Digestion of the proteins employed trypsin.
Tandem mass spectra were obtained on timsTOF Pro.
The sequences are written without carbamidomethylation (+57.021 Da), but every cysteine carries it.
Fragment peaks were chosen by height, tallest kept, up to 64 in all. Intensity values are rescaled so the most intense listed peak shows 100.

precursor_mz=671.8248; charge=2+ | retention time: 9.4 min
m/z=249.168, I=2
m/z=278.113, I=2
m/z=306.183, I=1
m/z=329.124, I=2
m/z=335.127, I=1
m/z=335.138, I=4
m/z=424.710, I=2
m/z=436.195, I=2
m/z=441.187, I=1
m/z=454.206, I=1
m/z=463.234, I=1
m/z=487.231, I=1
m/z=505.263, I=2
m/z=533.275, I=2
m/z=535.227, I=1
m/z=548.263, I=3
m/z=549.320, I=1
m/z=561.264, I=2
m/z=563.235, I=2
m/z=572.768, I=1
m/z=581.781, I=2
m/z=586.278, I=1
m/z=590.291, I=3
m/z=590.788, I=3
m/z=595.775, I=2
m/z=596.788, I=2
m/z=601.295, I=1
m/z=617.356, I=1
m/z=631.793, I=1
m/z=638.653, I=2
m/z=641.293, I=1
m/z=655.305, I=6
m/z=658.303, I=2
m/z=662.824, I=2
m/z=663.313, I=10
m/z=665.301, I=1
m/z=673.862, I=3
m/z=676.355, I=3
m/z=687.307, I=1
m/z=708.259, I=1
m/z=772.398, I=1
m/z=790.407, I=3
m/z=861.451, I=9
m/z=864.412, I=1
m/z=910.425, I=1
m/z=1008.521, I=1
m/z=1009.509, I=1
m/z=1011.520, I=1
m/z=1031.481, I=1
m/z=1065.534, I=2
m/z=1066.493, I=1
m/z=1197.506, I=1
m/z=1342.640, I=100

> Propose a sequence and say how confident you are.
YNGFANKNEGTK
Probability: 0.99
Not ruled out: nothing close

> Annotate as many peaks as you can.
548.26,y5
676.36,y6
790.41,y7
861.45,y8
1008.52,y9
1065.53,y10
533.28,y10²⁺
590.29,y11²⁺
278.11,b2
335.14,b3
772.40,y7-H2O
581.78,y11-NH3²⁺
535.23,b5-H2O
662.82,prec-H2O²⁺
663.31,prec-NH3²⁺
1342.64,prec
590.79,y11²⁺ 13C

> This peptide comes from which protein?
Penicillin-binding protein (BKM63_23220, A0A1J7BM81), residues 96 to 107; the same sequence is also encoded elsewhere (other genes: 1).

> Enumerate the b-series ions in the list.
b2 and b3.

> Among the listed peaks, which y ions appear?
y5, y6, y7, y8, y9, y10 and y11.

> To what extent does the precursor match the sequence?
Since the calculated m/z is 671.8229, the error works out to +2.8 ppm.